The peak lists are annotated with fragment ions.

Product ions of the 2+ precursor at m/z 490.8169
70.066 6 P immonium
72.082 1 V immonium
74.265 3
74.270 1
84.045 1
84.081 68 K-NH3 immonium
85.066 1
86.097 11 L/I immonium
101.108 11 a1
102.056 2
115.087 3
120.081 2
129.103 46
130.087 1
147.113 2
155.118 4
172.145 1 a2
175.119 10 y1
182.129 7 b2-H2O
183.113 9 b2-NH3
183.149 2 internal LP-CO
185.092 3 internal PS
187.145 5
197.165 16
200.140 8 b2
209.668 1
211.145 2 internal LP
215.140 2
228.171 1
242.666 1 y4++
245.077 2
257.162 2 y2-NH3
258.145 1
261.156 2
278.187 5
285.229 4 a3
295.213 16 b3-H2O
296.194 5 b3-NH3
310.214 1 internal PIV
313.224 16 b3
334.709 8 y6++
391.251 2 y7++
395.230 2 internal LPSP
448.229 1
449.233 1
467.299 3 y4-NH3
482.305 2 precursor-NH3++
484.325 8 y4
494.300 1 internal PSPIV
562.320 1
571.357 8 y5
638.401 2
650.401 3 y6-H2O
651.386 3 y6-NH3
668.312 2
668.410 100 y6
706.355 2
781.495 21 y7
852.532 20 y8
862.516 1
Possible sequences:
- KALPSPIVR | 0.99
Formula: C45H81N13O11
Mass error: +1.4 ppm
Explained intensity: 77%
Cleavages seen: 6 of 8
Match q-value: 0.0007
Order taken from the database: P6-V8

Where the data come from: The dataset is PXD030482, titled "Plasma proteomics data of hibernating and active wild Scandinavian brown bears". Sample from Ursus arctos arctos. Sample details: material: blood plasma (EDTA); extract: 50K MWCO filter permeate. Proteins were cut into peptides with trypsin. Measured on Q Exactive HF (HCD).